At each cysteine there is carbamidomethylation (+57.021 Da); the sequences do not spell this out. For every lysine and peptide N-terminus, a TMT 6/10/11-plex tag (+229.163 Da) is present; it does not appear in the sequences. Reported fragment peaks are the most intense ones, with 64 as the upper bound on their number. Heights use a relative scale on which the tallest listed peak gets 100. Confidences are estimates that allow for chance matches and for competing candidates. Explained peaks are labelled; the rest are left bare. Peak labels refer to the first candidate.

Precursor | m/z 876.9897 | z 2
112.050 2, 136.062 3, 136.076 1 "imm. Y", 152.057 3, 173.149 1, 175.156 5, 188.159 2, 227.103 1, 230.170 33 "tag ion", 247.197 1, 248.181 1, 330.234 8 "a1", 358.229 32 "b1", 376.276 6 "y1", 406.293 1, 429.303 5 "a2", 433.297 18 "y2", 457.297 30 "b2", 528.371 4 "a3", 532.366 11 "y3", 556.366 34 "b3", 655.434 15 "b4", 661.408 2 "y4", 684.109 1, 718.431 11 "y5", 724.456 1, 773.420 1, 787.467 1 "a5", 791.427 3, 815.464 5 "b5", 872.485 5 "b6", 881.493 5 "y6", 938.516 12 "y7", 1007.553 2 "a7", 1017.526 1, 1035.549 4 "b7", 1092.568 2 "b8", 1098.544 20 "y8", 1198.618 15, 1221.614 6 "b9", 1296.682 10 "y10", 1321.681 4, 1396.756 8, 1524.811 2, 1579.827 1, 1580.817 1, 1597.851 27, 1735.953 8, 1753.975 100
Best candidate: QVVVCGYGEVGK
Probability correct: 0.99
Calculated mass: 1751.9646 Da
Matched intensity: 59%
Bonds covered: 11 of 11
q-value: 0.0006

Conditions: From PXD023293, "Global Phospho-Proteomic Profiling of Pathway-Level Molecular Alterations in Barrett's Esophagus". Organism: Homo sapiens. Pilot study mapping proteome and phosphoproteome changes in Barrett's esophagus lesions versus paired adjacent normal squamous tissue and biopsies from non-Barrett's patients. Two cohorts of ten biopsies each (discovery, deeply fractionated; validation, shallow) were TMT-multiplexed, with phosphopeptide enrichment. Recorded for this sample: material: esophageal biopsy; multiplexed: Barrett's esophagus, paired adjacent normal and non-Barrett's control biopsies. Proteins were proteolysed with trypsin. The experiment used Q Exactive HF-X as its mass spectrometer. The peak lists were processed by MaxQuant, which moves fragments of known charge to their 1+ m/z.